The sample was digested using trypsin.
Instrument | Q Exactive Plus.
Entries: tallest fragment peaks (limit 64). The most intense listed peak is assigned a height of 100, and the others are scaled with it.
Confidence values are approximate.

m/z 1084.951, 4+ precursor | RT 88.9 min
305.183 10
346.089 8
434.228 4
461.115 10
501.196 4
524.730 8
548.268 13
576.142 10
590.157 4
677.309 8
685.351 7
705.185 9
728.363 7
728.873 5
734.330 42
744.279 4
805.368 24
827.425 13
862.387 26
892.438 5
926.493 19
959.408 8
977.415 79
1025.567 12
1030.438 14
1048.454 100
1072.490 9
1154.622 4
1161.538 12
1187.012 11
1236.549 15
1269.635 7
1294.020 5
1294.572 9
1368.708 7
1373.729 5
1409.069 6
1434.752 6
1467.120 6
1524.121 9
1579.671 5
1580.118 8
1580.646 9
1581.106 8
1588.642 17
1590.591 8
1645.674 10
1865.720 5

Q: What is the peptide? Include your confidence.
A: LQKENDVVVEDVKDGDEDDDDVDDDDDEIADGAGENEASK
Est. probability: 0.99
Not ruled out: none

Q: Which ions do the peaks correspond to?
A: y(3) = 305.183; DDD internal = 346.089; y(4) = 434.228; DDDD internal = 461.115; y(11)^2+ = 524.730; y(5) = 548.268; y(6) = 677.309; b(6) = 728.363; y(7) = 734.330; y(8) = 805.368; b(7) = 827.425; y(9) = 862.387; b(16)^2+ = 892.438; b(8) = 926.493; y(10)-18 = 959.408; y(10) = 977.415; b(9) = 1025.567; y(11)-18 = 1030.438; y(11) = 1048.454; y(12) = 1161.538; b(21)^2+ = 1187.012; b(22)^2+ = 1236.549; b(11) = 1269.635; b(12) = 1368.708; b(25)^2+ = 1409.069; b(27)^2+ = 1524.121; b(28)-17^2+ = 1580.118; b(28)^2+ = 1588.642; y(18) = 1865.720

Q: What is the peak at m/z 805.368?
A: The annotation at m/z 805.368 is y(8), which stands for the last 8 residues (AGENEASK), charge 1+.

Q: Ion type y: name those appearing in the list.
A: y3, y4, y5, y6, y7, y8, y9, y10, y11, y12 and y18.

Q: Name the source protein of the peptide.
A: Nascent polypeptide-associated complex subunit alpha-like protein 4 (At4g10480, Q9SZY1), residues 24 to 63.

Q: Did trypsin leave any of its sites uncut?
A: 2 skipped, after K3 and K13.